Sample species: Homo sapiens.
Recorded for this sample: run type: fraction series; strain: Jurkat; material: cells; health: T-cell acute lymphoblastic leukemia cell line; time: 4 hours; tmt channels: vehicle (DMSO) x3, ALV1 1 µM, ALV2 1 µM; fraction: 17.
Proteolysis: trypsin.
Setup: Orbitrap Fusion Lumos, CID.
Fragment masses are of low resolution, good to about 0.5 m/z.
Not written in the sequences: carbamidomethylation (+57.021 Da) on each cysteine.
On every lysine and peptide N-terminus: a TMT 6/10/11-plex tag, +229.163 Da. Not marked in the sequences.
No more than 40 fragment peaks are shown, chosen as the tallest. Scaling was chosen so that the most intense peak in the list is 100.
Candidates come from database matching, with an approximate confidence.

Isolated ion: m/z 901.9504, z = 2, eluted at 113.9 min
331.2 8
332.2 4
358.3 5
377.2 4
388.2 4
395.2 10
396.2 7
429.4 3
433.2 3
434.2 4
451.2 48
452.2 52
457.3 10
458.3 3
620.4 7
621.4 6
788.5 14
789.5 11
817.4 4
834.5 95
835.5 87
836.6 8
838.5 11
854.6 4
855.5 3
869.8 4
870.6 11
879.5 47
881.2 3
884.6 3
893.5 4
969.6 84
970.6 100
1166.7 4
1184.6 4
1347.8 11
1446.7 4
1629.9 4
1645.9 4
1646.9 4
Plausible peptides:
  GAVYSFDPVGS(+27.99)YQR (0.30)
Observed mass: 1801.886 Da
Fragment matches: 358.3 (b2+); 429.4 (a3+); 457.3 (b3+); 458.3 (b3+ M+1); 620.4 (b4+); 817.4 (y7-NH3+); 834.5 (y7+); 854.6 (b6+); 969.6 (b7+); 1166.7 (y10-NH3+)